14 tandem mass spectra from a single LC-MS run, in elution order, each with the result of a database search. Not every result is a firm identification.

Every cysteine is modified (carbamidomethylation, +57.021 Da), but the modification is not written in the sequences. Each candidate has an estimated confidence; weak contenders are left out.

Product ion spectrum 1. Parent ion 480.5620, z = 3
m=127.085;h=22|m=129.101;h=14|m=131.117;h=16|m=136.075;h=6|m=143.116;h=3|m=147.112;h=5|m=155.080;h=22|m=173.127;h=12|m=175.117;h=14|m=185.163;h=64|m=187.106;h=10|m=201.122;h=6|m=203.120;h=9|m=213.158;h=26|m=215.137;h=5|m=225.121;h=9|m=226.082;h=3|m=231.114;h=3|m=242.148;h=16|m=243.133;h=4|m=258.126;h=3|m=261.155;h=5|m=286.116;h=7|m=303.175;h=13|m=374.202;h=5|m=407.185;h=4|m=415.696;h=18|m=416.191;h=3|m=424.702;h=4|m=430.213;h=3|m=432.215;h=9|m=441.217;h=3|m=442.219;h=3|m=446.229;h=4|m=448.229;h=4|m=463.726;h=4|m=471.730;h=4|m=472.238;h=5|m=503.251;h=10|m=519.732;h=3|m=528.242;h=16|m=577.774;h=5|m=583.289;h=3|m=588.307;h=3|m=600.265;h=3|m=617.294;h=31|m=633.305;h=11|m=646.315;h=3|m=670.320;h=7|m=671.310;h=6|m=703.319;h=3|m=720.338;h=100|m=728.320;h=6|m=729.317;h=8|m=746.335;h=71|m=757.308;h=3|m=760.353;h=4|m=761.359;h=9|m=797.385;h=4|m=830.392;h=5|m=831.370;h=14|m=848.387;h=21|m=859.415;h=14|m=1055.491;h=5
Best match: GPMVGN[Deamidated]NVSHANNK
Probability correct: 0.80
Close rivals: GPMVGNN[Deamidated]VSHANNK, 0.10
Too few site-determining ions to place the modification firmly.
Precursor neutral mass: 1438.664 Da
Fragment ions, assuming the first:
- a2, 127.085
- y1-H2O, 129.101
- y1, 147.112
- b2, 155.080
- a3, 258.126
- y2, 261.155
- b3, 286.116
- y8++, 442.219
- y4, 446.229
- y10-NH3++, 519.732
- y10++, 528.242
- y11++, 577.774
- y5, 583.289
- y6, 670.320
- y10, 1055.491

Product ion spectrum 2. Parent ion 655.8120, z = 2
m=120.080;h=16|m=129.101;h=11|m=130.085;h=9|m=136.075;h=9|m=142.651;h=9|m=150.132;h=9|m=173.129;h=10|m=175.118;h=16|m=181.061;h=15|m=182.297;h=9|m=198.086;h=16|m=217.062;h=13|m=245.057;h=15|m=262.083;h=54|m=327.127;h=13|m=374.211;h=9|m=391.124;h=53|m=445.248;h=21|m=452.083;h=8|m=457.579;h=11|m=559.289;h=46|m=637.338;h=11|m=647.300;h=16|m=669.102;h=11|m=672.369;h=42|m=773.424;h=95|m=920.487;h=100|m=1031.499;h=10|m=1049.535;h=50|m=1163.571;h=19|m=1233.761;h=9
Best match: no peptide assigned
Precursor neutral mass: 1309.609 Da

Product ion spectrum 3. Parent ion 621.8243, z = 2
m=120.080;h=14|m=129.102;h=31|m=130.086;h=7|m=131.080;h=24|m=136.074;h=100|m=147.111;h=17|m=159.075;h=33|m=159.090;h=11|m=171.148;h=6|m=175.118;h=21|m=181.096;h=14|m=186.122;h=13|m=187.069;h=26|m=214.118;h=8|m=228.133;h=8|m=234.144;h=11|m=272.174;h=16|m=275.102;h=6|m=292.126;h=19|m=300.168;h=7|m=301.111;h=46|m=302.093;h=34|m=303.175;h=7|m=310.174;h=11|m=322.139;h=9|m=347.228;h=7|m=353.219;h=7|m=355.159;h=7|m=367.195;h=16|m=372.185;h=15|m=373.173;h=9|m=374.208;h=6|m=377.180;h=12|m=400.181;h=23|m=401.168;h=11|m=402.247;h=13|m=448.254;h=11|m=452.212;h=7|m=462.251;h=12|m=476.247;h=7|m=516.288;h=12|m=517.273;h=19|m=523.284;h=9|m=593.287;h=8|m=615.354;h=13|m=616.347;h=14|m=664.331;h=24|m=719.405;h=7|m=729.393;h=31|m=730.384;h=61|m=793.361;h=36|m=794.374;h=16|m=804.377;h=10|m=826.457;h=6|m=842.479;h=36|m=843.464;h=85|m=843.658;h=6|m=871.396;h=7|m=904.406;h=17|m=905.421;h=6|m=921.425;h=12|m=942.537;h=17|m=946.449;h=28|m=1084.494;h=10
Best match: DANVIN[Deamidated]VNVQR
Probability correct: 0.80
Close rivals: DANVINVN[Deamidated]VQR, 0.15
Too few site-determining ions to place the modification firmly.
Precursor neutral mass: 1241.634 Da
Fragment ions, assuming the first:
- a2, 159.075
- y1, 175.118
- b2, 187.069
- b3, 301.111
- y2, 303.175
- a4, 372.185
- b4, 400.181
- y3, 402.247
- y4, 516.288
- y5, 615.354
- y6, 730.384
- y7-NH3, 826.457
- y7, 843.464
- y8, 942.537

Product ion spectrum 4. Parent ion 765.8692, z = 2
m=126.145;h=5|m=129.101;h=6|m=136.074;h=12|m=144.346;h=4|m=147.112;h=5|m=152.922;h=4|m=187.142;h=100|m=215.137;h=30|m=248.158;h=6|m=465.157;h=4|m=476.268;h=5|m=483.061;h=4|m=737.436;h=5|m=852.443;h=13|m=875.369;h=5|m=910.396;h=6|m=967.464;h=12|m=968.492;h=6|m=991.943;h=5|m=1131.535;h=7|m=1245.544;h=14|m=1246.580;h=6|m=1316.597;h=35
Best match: unidentified
Precursor neutral mass: 1529.724 Da

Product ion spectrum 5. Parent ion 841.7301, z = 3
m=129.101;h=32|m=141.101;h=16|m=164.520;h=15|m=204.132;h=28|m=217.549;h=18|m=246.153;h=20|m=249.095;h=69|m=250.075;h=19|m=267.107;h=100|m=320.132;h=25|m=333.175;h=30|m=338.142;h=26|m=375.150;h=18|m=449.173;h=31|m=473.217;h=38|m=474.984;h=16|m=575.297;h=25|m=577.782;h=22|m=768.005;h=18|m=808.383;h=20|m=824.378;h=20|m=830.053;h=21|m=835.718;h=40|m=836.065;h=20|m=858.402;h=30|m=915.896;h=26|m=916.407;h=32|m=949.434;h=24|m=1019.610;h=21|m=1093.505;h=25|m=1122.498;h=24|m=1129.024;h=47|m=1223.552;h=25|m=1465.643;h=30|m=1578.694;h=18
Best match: EHAELLN[Deamidated]HINQTGNFNDEIEGK
Probability correct: 0.90
Elemental formula: C107H163N31O40; Bonds covered: 11 of 21; Precursor neutral mass: 2522.168 Da
Fragment ions:
- y1-H2O, 129.101
- y2, 204.132
- b2-H2O, 249.095
- b2, 267.107
- b3-H2O, 320.132
- y3, 333.175
- b3, 338.142
- b4-H2O, 449.173
- b8++, 473.217
- y5, 575.297
- b10-H2O++, 577.782
- b7, 808.383
- parent-H2O+++, 835.718
- parent-NH3+++, 836.065
- y15++, 858.402
- y16++, 915.896
- y19++, 1093.505
- y10, 1122.498
- y20++, 1129.024
- y11, 1223.552
- y13, 1465.643

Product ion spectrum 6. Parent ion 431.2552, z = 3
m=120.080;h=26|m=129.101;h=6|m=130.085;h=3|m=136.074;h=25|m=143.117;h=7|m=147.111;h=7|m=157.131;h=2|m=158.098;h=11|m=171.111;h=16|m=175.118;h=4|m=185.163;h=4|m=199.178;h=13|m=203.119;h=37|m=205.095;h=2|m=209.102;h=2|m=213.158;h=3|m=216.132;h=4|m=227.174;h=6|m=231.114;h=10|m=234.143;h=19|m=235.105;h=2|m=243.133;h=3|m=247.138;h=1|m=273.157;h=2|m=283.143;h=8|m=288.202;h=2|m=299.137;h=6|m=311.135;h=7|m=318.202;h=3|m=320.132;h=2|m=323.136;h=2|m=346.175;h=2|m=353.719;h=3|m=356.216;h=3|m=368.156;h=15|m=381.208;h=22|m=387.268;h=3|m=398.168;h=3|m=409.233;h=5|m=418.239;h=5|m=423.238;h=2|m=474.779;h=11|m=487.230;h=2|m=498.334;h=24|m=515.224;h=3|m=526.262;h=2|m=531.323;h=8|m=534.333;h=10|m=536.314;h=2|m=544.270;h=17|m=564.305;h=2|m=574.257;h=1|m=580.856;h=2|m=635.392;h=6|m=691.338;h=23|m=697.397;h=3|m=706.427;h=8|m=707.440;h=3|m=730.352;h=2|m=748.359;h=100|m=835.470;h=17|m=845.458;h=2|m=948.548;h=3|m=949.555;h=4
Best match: MVILEAPHLLR
Probability correct: 0.90
Elemental formula: C59H102N16O14S; Bonds covered: 8 of 10; Precursor neutral mass: 1290.744 Da
Fragment ions:
- y1, 175.118
- a2, 203.119
- b2, 231.114
- y2, 288.202
- y5++, 318.202
- y6++, 353.719
- int(ILE), 356.216
- y7-H2O++, 409.233
- y7++, 418.239
- y8++, 474.779
- y9++, 531.323
- y10++, 580.856
- y5, 635.392
- y6, 706.427
- y7, 835.470
- y8, 948.548
- y8 M+1, 949.555

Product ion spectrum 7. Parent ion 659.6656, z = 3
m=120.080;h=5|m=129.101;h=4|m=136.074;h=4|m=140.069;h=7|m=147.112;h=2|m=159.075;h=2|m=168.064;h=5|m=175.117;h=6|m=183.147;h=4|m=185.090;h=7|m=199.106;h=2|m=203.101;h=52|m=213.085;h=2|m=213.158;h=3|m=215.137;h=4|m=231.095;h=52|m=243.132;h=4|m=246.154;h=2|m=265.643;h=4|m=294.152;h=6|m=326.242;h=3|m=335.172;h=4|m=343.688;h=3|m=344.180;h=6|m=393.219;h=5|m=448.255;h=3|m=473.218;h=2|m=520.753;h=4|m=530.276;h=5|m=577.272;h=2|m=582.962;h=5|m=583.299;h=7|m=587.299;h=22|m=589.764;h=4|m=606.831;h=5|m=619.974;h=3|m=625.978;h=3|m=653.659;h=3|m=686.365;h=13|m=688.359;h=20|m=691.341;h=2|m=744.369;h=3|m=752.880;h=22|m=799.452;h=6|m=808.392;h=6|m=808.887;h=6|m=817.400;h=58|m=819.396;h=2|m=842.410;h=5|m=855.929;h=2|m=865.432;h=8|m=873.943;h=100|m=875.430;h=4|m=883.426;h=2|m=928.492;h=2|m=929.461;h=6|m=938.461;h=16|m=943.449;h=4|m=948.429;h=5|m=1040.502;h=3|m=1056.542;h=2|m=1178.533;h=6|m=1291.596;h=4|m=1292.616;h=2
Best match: no confident match
Precursor neutral mass: 1975.975 Da

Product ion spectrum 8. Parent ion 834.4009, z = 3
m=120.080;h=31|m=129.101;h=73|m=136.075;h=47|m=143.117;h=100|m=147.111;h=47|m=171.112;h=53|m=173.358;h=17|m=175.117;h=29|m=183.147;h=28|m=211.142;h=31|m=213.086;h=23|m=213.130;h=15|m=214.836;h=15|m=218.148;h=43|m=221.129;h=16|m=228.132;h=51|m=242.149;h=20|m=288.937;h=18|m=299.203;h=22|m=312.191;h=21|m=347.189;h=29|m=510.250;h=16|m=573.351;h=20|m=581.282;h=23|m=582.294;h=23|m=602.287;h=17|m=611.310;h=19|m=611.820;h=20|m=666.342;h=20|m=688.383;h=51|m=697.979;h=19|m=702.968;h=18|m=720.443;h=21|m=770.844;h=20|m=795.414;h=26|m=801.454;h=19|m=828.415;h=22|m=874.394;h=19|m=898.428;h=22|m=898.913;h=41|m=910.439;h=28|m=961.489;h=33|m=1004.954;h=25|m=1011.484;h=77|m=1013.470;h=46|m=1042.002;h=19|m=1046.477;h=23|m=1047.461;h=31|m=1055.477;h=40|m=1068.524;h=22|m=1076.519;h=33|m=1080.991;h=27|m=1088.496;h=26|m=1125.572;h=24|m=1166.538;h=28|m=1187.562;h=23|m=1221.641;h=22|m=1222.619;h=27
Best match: GLGVNEVHYVDNQDCIDLIEAK
Probability correct: 0.90
Elemental formula: C107H169N29O38S; Bonds covered: 11 of 21; Precursor neutral mass: 2500.181 Da
Fragment ions:
- y1-H2O, 129.101
- Imm-Y, 136.075
- a2, 143.117
- y1, 147.111
- b2, 171.112
- y2, 218.148
- b3, 228.132
- y3, 347.189
- y5, 573.351
- y6, 688.383
- b14++, 770.844
- y7, 801.454
- y8, 961.489
- b10, 1068.524
- y9, 1076.519
- b11-NH3, 1166.538
- y10-NH3, 1187.562

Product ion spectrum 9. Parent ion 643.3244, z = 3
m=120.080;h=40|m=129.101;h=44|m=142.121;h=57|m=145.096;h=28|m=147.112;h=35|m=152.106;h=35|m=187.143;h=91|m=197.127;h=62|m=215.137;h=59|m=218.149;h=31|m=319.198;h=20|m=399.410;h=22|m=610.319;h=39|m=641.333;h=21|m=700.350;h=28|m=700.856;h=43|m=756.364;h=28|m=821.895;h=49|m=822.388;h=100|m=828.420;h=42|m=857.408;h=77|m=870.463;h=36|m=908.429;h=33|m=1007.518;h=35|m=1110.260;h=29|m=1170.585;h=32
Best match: LTAN[Deamidated]QTQYHFLSGFTAK
Probability correct: 0.70
Close rivals: LTANQ[Deamidated]TQYHFLSGFTAK, 0.25
Too few site-determining ions to place the modification firmly.
Precursor neutral mass: 1926.951 Da
Fragment ions, assuming the first:
- Imm-F, 120.080
- y1-H2O, 129.101
- y1, 147.112
- a2, 187.143
- b2-H2O, 197.127
- b2, 215.137
- y2, 218.149
- y3, 319.198
- y6, 610.319
- y12++, 700.350
- y12++ M+1, 700.856
- y14++, 821.895
- y15++, 857.408
- y8, 870.463
- y9, 1007.518
- y10, 1170.585

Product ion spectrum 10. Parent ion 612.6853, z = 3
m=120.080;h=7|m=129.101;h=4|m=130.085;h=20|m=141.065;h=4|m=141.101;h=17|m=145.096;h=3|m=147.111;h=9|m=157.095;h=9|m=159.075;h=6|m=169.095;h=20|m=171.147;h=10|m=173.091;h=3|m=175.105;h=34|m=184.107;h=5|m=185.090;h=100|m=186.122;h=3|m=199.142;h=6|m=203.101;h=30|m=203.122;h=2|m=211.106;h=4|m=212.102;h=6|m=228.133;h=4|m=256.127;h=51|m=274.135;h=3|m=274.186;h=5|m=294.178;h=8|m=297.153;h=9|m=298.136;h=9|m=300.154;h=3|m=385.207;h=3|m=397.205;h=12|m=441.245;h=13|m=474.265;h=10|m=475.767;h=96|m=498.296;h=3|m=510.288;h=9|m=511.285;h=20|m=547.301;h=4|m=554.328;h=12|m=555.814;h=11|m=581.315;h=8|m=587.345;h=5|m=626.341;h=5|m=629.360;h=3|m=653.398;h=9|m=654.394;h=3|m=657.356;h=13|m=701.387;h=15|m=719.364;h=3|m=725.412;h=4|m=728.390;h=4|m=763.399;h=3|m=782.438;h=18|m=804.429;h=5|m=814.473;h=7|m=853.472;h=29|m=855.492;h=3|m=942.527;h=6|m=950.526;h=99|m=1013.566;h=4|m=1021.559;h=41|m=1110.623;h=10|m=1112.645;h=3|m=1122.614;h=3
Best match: VVAN[Deamidated]IAGVPAQINIAEVR via the M+1 peak
Probability correct: 0.90
Elemental formula: C81H139N23O25; Bonds covered: 12 of 17; Precursor neutral mass: 1835.034 Da (M+1 peak)
Fragment ions:
- a2, 171.147
- b2, 199.142
- y2, 274.186
- y5++, 294.178
- b4, 385.207
- y4, 474.265
- b5, 498.296
- y10-NH3++, 547.301
- y10++, 555.814
- y5, 587.345
- b7, 626.341
- y6, 701.387
- b8, 725.412
- y7, 814.473
- y8, 942.527
- y9, 1013.566
- b11, 1021.559
- y10, 1110.623

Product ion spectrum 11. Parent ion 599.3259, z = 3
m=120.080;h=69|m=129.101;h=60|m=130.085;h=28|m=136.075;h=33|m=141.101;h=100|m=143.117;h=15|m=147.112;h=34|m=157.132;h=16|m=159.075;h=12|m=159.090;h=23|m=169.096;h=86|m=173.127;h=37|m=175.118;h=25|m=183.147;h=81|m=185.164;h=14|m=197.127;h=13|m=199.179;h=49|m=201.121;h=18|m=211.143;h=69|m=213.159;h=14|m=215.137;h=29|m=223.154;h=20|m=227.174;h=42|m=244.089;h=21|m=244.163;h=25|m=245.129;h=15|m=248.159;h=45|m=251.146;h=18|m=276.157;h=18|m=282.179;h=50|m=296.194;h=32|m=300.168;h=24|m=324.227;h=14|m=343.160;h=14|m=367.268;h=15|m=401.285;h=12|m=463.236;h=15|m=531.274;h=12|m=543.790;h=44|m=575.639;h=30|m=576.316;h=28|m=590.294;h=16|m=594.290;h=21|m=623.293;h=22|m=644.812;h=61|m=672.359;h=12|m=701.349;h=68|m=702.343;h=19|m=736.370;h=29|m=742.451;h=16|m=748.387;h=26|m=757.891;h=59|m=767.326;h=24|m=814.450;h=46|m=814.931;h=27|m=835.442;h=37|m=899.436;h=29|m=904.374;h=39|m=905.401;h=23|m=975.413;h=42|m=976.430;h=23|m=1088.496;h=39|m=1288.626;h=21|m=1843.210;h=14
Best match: no confident match
Precursor neutral mass: 1794.956 Da

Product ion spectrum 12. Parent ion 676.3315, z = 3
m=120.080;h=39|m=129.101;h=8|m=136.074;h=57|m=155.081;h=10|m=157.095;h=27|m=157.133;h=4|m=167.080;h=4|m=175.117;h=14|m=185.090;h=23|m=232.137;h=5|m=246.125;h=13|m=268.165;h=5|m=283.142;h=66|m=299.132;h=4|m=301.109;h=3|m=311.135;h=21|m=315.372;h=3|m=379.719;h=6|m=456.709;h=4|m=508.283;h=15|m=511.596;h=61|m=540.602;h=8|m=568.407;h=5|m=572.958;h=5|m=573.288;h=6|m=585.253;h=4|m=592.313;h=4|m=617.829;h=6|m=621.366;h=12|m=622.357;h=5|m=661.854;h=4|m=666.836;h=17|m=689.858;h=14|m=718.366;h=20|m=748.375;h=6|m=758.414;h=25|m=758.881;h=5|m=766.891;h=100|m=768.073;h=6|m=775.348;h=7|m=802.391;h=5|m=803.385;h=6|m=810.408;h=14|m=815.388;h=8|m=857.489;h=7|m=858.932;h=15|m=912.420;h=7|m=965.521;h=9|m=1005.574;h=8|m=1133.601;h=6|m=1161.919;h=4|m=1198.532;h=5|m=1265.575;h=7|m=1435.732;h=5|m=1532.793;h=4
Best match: YFPSPGGSTEFVHLYLGR
Probability correct: 0.90
Elemental formula: C96H135N23O26; Bonds covered: 13 of 17; Precursor neutral mass: 2025.973 Da
Fragment ions:
- Imm-F, 120.080
- Imm-Y, 136.074
- int(PG), 155.081
- int(PS-CO), 157.095
- int(PS-H2O), 167.080
- y1, 175.117
- int(PS), 185.090
- y2, 232.137
- a2, 283.142
- int(SPGG), 299.132
- b2, 311.135
- y6++, 379.719
- y4, 508.283
- y16+++, 572.958
- y16+++ M+1, 573.288
- y10++, 617.829
- y5, 621.366
- y12++, 689.858
- y13++, 718.366
- y14++, 766.891
- y15++, 810.408
- y7, 857.489
- y16++, 858.932
- y9, 1133.601
- y13, 1435.732
- y14, 1532.793

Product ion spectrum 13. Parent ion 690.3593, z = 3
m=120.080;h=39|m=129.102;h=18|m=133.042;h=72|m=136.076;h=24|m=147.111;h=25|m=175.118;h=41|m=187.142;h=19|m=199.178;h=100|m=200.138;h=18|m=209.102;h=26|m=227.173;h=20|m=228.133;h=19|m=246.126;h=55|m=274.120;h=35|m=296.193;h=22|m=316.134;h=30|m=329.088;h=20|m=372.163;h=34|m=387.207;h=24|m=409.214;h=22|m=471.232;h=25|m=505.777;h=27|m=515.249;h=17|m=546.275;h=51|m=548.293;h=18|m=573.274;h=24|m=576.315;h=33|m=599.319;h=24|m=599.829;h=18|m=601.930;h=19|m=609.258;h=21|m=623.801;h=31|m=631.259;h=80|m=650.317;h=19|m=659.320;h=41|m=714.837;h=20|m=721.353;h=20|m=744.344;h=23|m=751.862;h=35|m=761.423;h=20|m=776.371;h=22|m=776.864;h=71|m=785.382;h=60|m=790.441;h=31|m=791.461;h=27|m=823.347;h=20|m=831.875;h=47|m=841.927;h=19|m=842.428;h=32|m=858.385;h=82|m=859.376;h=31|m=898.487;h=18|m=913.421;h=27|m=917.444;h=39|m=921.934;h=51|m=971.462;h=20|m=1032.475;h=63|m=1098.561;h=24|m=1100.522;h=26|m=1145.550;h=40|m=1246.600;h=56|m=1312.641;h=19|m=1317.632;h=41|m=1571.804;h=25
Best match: no peptide assigned
Precursor neutral mass: 2068.056 Da

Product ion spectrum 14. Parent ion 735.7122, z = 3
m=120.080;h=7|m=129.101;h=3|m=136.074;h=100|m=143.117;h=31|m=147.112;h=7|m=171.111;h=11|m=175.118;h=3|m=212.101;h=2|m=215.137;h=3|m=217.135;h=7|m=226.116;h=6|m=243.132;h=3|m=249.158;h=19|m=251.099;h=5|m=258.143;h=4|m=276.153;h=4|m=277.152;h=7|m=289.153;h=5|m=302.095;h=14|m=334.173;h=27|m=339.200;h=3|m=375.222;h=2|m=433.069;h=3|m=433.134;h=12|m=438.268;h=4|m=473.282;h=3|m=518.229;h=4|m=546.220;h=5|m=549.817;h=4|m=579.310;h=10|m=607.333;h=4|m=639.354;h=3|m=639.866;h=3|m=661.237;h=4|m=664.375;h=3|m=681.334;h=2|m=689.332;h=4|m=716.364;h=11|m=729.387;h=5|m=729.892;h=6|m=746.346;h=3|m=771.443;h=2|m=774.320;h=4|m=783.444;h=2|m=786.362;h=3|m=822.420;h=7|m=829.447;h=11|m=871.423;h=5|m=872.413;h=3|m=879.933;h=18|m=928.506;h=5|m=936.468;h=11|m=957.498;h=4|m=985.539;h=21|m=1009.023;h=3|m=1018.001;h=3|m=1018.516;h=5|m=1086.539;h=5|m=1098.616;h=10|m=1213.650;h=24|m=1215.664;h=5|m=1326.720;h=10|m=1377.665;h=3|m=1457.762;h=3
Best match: GIYLN[Deamidated]GEMIDLGVLHGFVEK
Probability correct: 0.99
Elemental formula: C101H157N23O30S; Bonds covered: 16 of 19; Precursor neutral mass: 2204.115 Da
Fragment ions:
- Imm-F, 120.080
- y1-H2O, 129.101
- Imm-Y, 136.074
- a2, 143.117
- y1, 147.112
- b2, 171.111
- int(IY-CO), 249.158
- y2-H2O, 258.143
- y2, 276.153
- int(IY), 277.152
- int(N[Deamidated]GE), 302.095
- b3, 334.173
- y3, 375.222
- int(N[Deamidated]GEM), 433.134
- y10++, 549.817
- y5, 579.310
- y11++, 607.333
- y6, 716.364
- y13++, 729.387
- y13++ M+1, 729.892
- y15++, 822.420
- y7, 829.447
- y16-NH3++, 871.423
- y16++, 879.933
- y8, 928.506
- y17++, 936.468
- y9, 985.539
- y18++, 1018.001
- y10, 1098.616
- y11, 1213.650
- y12, 1326.720
- y13, 1457.762

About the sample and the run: Digestion of the proteins employed trypsin. These are HCD spectra acquired on Orbitrap Exploris 480.